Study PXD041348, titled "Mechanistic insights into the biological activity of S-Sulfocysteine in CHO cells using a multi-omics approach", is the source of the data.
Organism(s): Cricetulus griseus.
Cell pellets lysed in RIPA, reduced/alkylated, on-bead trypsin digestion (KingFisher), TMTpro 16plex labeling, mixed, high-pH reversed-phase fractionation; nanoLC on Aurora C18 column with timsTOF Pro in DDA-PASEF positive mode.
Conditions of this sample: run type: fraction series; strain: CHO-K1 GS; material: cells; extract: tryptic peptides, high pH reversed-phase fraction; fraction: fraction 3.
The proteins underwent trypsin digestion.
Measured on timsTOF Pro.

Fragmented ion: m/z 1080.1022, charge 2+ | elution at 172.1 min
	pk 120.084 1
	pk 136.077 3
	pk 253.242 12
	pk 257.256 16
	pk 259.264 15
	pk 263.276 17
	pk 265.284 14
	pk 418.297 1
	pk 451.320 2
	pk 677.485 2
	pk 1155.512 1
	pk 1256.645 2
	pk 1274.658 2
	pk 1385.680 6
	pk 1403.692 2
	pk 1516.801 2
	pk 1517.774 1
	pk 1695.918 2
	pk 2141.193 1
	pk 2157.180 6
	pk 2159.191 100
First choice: [TMTpro]-DLDTVASDMMVLLK[TMTpro] (confidence 0.60)
Ions assigned:
y1+ 451.320
y3+ 677.485
precursor+ 2159.191